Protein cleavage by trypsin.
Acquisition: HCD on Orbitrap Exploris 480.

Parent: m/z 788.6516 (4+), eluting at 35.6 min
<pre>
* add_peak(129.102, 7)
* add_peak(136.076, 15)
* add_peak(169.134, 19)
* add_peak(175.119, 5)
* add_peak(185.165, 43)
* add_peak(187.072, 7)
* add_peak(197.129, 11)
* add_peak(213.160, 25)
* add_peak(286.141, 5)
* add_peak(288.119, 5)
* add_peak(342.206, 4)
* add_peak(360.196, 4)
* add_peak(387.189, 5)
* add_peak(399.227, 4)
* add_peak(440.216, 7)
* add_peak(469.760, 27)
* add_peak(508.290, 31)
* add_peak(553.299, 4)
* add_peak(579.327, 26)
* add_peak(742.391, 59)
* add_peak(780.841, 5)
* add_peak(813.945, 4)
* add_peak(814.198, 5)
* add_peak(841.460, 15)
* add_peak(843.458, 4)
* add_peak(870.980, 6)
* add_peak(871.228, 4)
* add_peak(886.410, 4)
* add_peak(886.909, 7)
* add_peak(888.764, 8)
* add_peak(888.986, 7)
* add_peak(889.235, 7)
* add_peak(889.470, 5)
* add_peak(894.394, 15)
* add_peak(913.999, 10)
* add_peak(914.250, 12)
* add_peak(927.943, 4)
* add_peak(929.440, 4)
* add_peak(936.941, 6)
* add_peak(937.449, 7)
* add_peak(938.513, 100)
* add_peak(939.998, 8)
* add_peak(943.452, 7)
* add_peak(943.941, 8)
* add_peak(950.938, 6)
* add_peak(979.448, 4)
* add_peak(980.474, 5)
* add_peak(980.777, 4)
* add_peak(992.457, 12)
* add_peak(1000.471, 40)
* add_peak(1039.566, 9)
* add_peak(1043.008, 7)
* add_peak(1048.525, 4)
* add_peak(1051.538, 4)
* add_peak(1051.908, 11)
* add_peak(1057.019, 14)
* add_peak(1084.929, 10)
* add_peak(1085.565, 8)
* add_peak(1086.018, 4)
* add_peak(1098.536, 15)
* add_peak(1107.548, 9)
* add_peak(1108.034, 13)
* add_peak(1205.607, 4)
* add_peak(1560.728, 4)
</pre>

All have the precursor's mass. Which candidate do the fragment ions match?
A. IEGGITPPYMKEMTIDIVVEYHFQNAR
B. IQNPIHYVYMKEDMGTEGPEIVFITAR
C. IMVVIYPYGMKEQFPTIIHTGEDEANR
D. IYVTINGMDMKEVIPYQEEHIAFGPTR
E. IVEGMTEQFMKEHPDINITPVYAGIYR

Choice E (IVEGMTEQFMKEHPDINITPVYAGIYR). Matching the b and y ions to the spectrum gives 3 for A, 1 for B, 2 for C, 1 for D and 20 for E.

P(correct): 99%
Peak annotations: y(1) = 175.119, y(4) = 508.290, y(5) = 579.327, y(6) = 742.391, y(7) = 841.460, y(8) = 938.513, y(8) 2+ = 469.760, y(9) = 1039.566, y(24) 3+ = 937.449, y(25) 3+ = 980.474, b(2) = 213.160, b(3) = 342.206, b(4) = 399.227, b(13) = 1560.728, b(15) 2+ = 886.909, b(16) 2+ = 943.452, b(17) 2+ = 1000.471, b(18) 2+ = 1057.019, b(19) 2+ = 1107.548, b(21) 2+ = 1205.607, b(19)-H2O 2+ = 1098.536, a(2) = 185.165, internal PV-CO = 169.134, internal EG = 187.072, internal PV = 197.129, internal VEG = 286.141, internal PVY = 360.196, internal PDIN = 440.216, internal PDINI = 553.299, Imm-Y = 136.076